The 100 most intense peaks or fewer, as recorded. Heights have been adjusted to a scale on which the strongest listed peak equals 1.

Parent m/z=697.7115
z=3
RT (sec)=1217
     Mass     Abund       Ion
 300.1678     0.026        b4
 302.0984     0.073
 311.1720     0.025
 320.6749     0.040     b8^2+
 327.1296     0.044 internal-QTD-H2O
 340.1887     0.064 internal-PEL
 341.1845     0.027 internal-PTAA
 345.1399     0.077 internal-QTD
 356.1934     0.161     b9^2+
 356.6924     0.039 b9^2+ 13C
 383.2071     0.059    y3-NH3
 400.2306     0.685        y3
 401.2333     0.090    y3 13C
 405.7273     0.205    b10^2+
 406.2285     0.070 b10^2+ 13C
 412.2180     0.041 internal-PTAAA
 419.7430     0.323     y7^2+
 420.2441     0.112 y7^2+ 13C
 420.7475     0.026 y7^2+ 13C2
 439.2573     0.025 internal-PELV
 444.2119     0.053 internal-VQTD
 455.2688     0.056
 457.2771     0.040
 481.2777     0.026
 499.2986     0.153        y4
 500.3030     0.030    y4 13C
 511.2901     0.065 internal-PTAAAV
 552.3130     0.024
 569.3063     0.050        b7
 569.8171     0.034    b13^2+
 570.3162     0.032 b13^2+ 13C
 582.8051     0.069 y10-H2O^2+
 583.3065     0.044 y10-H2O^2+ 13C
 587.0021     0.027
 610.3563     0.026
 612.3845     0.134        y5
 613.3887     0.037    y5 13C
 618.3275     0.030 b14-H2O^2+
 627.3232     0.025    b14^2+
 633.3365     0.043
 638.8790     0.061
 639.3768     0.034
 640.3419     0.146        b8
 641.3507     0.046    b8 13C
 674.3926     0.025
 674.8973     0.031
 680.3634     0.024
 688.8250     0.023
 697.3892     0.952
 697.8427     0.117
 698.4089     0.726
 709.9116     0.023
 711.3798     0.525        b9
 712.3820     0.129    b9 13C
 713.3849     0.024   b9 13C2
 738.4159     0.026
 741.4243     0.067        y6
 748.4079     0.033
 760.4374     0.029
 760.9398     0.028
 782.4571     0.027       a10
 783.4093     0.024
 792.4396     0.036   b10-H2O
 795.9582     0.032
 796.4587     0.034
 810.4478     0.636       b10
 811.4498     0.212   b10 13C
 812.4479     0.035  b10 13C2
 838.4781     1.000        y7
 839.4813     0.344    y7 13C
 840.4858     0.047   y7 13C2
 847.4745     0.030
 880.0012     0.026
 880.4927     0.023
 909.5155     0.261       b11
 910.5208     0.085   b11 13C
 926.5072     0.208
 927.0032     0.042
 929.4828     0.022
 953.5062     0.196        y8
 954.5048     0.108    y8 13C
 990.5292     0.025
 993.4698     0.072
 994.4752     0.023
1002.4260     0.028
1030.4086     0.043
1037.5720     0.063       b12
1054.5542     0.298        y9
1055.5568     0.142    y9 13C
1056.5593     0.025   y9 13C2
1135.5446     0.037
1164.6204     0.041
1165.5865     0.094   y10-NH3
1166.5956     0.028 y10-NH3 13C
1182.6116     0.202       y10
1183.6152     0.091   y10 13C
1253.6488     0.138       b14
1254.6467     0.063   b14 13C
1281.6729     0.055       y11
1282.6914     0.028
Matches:
  GGGKPTAAAVVQTDPELVPQR - confident
Mods: none; Precursor error: +0.3 ppm; Cleavages seen: 13 of 20; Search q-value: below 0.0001; Protein: Uncharacterized protein (MXAN_0745, Q1DEB2); Location: 110-130; Taxon: Myxococcus xanthus; Precursor neutral mass: 2090.113 Da; Order not shown by the fragments: G1-K4, P5-A7, P19-R21

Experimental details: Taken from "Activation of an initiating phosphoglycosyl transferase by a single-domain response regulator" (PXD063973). The sample derives from Myxococcus xanthus DK 1622. Sample details: strain: DK1622 background; material: cells. Digestion: trypsin. Mass spectrometer Orbitrap Exploris 480, fragmentation HCD.